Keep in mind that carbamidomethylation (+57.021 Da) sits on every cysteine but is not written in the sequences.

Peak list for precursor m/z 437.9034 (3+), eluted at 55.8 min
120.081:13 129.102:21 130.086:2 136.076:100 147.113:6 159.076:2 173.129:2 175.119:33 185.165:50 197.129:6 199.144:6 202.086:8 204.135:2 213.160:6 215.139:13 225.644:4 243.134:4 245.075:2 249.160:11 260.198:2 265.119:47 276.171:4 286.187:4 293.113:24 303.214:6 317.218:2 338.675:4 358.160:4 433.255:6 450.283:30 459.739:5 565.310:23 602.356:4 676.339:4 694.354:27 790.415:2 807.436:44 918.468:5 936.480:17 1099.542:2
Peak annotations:
120.08	Imm-F
136.08	Imm-Y
175.12	y1
185.17	a2
213.16	b2
215.14	int EL-CO
225.64	y3²⁺
243.13	int EL
245.08	int ED
265.12	int YE-CO
276.17	int FK
286.19	y2-NH3
293.11	int YE
303.21	y2
338.68	y5-H2O²⁺
358.16	int LED
433.26	y3-NH3
450.28	y3
459.74	y7-H2O²⁺
565.31	y4
676.34	y5-H2O
694.35	y5
790.42	y6-NH3
807.44	y6
918.47	y7-H2O
936.48	y7
1099.54	y8
Sequence: VIYELEDFKR (0.99)
Modifications: none | Elemental formula: C61H94N14O18 | Mass error: +1.0 ppm | Explained intensity: 87% | Source protein: TPR domain protein (TDE_2078, Q73KY9) | Organism: Treponema denticola | Measured neutral mass: 1310.688 Da

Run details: Species: Treponema denticola ATCC 35405. The protein sample was treated with trypsin for digestion. Acquired on Q Exactive with HCD.